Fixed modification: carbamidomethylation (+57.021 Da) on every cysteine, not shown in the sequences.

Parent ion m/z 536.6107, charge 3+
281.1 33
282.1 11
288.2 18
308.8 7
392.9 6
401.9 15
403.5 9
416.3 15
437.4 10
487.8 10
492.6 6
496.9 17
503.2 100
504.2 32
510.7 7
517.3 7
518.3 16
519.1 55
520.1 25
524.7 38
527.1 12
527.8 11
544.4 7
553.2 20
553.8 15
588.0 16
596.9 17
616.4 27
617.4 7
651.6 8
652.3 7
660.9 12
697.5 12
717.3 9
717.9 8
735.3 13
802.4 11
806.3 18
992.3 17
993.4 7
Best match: VDSSQAFAWLSQLR 0.99
Molecular formula: C72H110N20O22
Backbone bonds with an ion: 9 of 13
Protein: Dynein beta chain, ciliary (CGI_10005381, K1PAG1)
Protein's organism: Magallana gigas
Annotated peaks:
288.2,y2
308.8,y5(2+)
401.9,y6(2+)
403.5,b8(2+)
416.3,y3
437.4,y7(2+)
487.8,b9-18(2+)
496.9,b9(2+)
503.2,y4
504.2,y4 13C
510.7,y8(2+)
517.3,b5
544.4,b10-18(2+)
553.2,b10(2+)
588.0,b6 or b11-18(2+)
596.9,b11(2+)
616.4,y5
617.4,y5 13C
660.9,b12(2+)
697.5,y12(2+)
717.3,b13(2+) or b7-18
735.3,b7
802.4,y6
806.3,b8
992.3,b9
993.4,b9 13C

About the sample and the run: The origin of the sample is Magallana gigas. Sample conditions: material: gill mitochondria; extract: phosphoprotein-enriched mitochondrial proteins. Peptides were produced with trypsin as the protease. Expect fragment mass errors of up to 0.5 m/z.